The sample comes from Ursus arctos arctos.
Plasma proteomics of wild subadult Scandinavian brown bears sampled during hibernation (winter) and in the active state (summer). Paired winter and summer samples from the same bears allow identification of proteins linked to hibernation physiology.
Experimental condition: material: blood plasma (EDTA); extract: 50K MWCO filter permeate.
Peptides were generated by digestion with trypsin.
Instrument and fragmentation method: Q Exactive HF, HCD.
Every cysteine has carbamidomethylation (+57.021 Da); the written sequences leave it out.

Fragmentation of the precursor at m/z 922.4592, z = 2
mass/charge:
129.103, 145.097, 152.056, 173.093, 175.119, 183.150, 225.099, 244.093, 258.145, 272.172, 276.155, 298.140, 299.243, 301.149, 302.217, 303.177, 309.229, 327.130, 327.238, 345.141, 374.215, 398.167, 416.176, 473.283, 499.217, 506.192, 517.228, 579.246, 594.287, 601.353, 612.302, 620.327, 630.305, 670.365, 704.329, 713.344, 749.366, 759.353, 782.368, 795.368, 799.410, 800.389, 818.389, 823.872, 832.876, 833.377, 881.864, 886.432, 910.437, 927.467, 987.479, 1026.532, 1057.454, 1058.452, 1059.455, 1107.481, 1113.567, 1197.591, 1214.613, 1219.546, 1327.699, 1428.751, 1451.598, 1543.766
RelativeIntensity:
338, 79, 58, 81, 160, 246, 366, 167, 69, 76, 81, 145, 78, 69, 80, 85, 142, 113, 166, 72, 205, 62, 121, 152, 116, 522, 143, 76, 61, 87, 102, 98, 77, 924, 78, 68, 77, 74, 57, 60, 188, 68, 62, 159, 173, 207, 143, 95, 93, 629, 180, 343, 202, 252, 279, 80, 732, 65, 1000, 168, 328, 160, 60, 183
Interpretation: TAQDTLTSVQES(-18.01)QVAQR (fairly high, 90%)
Intensity explained: 57%; Cleavages seen: 14 of 16; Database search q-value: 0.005; Precursor neutral mass: 1842.904 Da; Residues whose order the peaks leave open: T1-A2, S12-Q13
Annotation: [(145.097, "a(2)"), (173.093, "b(2)"), (175.119, "y(1)"), (244.093, "internal QD"), (301.149, "b(3)"), (303.177, "y(2)"), (327.130, "internal QES(-18.01)"), (345.141, "internal QDT"), (374.215, "y(3)"), (398.167, "b(4)-H2O"), (416.176, "b(4)"), (473.283, "y(4)"), (499.217, "b(5)-H2O"), (517.228, "b(5)"), (612.302, "b(6)-H2O"), (630.305, "b(6)"), (670.365, "y(6)"), (713.344, "b(7)-H2O"), (799.410, "y(7)"), (800.389, "b(8)-H2O"), (818.389, "b(8)"), (910.437, "y(8)-NH3"), (927.467, "y(8)"), (1026.532, "y(9)"), (1113.567, "y(10)"), (1197.591, "y(11)-NH3"), (1214.613, "y(11)"), (1327.699, "y(12)"), (1428.751, "y(13)"), (1543.766, "y(14)")]